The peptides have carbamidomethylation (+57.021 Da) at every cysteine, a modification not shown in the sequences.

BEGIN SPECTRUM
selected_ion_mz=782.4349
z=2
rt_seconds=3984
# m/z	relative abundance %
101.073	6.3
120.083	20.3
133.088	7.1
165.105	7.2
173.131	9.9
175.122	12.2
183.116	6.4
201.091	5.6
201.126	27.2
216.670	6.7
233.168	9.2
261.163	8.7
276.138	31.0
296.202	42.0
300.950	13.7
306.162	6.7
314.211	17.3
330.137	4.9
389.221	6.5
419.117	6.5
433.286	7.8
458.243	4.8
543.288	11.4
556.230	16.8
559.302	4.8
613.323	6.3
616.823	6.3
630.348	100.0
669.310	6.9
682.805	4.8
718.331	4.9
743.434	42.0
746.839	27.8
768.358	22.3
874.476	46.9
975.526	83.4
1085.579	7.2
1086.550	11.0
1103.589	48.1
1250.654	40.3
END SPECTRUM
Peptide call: ISIFQTMLPNLMR (confident)
Monoisotopic mass: 1562.8313 Da; Intensity explained: 80%; Bond coverage: 9 of 12; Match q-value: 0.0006; Source protein: Replication restart protein PriA (priA, A0A1D2LDI7); Taxon: Brochothrix thermosphacta; Residues whose order the peaks leave open: I1-S2, P9-L11
Assigned peaks: 101.073 imm(Q); 120.083 imm(F); 173.131 a2; 175.122 y1; 183.116 b2-18; 201.126 b2; 233.168 internal IF-28; 261.163 internal IF; 276.138 internal FQ; 296.202 b3-18; 306.162 y2; 314.211 b3; 389.221 internal IFQ; 543.288 y9-18(2+); 613.323 y5-17; 616.823 y10-18(2+); 630.348 y5; 743.434 y6; 874.476 y7; 975.526 y8; 1085.579 y9-18; 1086.550 y9-17; 1103.589 y9; 1250.654 y10

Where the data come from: Sample details: material: bacterial cells; medium: meat simulation medium; time: exponential growth phase. The protein sample was treated with trypsin for digestion. Fragmentation by HCD; spectra measured on Q Exactive HF-X.